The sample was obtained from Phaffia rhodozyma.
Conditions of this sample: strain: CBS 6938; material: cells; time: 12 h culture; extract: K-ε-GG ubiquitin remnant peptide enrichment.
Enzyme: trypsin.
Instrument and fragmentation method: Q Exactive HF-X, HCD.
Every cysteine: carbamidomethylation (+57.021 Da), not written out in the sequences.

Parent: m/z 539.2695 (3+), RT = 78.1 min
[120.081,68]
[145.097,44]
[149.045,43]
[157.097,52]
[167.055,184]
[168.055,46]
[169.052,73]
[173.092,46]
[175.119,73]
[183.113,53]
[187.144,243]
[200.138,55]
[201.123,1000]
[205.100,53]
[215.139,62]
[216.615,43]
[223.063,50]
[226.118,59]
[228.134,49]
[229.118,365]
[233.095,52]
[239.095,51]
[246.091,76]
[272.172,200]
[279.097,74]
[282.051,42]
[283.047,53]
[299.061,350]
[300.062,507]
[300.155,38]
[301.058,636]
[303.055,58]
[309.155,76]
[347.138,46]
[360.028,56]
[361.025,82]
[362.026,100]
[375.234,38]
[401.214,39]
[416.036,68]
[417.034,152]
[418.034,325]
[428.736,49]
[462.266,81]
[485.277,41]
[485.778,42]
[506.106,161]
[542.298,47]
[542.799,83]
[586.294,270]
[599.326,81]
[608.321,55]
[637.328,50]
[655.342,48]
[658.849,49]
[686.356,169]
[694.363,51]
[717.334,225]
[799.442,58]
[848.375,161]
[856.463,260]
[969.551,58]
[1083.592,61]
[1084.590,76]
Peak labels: 175.119 is y1; 272.172 is y2; 401.214 is y3; 586.294 is y5; 717.334 is y6; 848.375 is y7; 215.139 is b2; 655.342 is b6; 637.328 is b6-H2O; 187.144 is a2
Suggested sequence: TINPQTLMMGQEPR
Certainty: 0.99
Modifications: none
Elemental formula: C67H114N20O22S2
Calculated monoisotopic mass: 1614.7858 Da
Precursor error: +0.5 ppm
Share of listed intensity explained: 17%
Bond coverage: 8 of 13
Protein match: Mov34-domain-containing protein (A0A0F7SYE1)
Taxon: Phaffia rhodozyma
Observed mass: 1614.787 Da
Residues the ladder does not order: T1-I2, N3-T6, G10-Q11